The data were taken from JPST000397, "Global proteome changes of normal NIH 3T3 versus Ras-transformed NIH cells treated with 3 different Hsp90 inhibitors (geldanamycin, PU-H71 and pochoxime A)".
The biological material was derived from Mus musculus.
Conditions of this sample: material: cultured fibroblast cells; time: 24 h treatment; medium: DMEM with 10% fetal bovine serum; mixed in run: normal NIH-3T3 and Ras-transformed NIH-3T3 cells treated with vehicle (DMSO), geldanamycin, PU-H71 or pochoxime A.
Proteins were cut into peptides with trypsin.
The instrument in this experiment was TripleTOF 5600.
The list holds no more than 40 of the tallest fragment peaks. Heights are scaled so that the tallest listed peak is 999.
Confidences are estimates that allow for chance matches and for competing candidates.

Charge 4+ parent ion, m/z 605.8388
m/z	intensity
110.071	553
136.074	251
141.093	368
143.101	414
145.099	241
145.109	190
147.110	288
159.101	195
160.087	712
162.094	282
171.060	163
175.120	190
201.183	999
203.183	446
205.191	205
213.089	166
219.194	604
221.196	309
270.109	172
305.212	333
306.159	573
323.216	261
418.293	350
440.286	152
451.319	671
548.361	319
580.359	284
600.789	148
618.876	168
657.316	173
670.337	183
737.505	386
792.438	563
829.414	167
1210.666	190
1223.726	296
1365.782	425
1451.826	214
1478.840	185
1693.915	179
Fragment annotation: 175.12 [y_1 +R], 306.16 [y_2 +M], 657.32 [y_5 +HVD], 829.41 [y_7 +AT], 737.51 [b_1 +[+304.2054]-K[+304.2054]], 618.88 [b_5(2+)], 1365.78 [b_6 +E], 110.07 [immonium H], 305.21 [whole tag]
Candidates, best first:
  [+304.2054]-K[+304.2054]LQEEELLATHVDMR [very high, 99%]
Modified residues: an iTRAQ 8-plex tag on the N-terminus and an iTRAQ 8-plex tag on K1
Calculated mass: 2419.3355 Da
Precursor mass error: -3.9 ppm
Backbone bonds with an ion: 7 of 14
Source protein: Coiled-coil domain-containing protein 50 (Ccdc50, Q810U5)
Species: Mus musculus